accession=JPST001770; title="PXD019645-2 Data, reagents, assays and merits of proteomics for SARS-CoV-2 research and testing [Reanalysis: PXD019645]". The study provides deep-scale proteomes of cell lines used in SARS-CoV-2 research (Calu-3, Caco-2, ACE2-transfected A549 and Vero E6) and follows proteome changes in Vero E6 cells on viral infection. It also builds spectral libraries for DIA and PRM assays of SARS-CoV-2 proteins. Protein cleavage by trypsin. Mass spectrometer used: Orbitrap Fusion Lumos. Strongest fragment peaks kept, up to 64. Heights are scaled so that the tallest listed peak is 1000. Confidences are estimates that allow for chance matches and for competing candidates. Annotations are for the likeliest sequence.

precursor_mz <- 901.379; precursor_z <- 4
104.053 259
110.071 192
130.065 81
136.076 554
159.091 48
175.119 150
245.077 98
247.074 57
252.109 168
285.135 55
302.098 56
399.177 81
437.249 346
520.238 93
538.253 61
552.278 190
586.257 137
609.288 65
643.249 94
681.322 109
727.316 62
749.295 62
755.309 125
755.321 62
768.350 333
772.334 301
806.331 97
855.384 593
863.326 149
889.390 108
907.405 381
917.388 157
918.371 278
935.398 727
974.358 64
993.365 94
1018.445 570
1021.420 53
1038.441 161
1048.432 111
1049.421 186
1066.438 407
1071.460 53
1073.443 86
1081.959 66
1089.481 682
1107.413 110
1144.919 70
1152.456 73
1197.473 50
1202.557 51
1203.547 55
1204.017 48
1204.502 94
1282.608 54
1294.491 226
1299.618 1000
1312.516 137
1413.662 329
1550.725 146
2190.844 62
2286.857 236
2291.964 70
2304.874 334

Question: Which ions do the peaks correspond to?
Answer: 104.053 imm M; 110.071 imm H; 136.076 imm Y; 159.091 imm W; 175.119 y1; 245.077 internal DE; 247.074 internal MD; 252.109 internal HN; 285.135 internal FH; 302.098 internal DEG; 399.177 internal FHN; 437.249 y3; 552.278 y4; 586.257 b5; 681.322 y5; 755.309 b6-NH3; 768.350 y6; 772.334 b6; 855.384 y7; 907.405 a7; 917.388 b7-H2O; 918.371 b7-NH3; 935.398 b7; 1018.445 y8; 1038.441 a8; 1048.432 b8-H2O; 1049.421 b8-NH3; 1066.438 b8; 1089.481 y9; 1197.473 b9; 1202.557 y10; 1294.491 b10-H2O; 1299.618 y11; 1312.516 b10; 1413.662 y12; 1550.725 y13; 2286.857 b18-NH3

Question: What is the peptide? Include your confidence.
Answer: QADRDWYMMDEGYDEFHNPLAYSSEDYVR, probability 0.99